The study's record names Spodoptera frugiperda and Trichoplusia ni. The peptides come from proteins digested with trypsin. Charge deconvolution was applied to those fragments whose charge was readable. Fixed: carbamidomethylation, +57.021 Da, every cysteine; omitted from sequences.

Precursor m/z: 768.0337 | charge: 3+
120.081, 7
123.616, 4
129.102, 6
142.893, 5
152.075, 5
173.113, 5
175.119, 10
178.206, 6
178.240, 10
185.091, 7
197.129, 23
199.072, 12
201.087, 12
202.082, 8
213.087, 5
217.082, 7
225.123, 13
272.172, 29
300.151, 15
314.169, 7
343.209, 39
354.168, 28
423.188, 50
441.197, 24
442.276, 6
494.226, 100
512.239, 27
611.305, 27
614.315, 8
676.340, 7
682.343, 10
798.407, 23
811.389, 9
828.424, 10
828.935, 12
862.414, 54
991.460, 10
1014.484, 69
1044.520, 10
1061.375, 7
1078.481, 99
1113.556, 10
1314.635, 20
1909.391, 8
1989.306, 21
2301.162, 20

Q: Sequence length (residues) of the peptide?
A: Its length is 22 residues.

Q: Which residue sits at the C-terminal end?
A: Arginine, R.

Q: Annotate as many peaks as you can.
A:
y1 +R	175.119
y2 +P	272.172
y3 +A	343.209
y4 +V	442.276
y6 +M[+15.9949]S	676.340
y8 +GE	862.414
y9 +E	991.460
y10 +S	1078.481
b2 +[-17.0265]-QL	225.123
b3 +E	354.168
b4 +S	441.197
b5 +A	512.239
b6 +V	611.305
b7 +A	682.343
b8 +E	811.389
y8-CH4SO	798.407
y10-CH4SO	1014.484
y11-CH4SO	1113.556
y13-CH4SO	1314.635
b4-H2O	423.188
b5-H2O	494.226
a2	197.129
int(ES-H2O)	199.072
int(AE)	201.087
int(SN)	202.082
int(ES)	217.082
int(AEI)	314.169

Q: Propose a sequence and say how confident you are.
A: [-17.0265]-QLESAVAEISNVSEGEM[+15.9949]SVAPR
Confidence in the match: confident, 99%

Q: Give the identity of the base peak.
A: Assignment for m/z 494.226: b5-H2O, i.e. the first 5 residues (QLESA), charge 1+ after loss of water.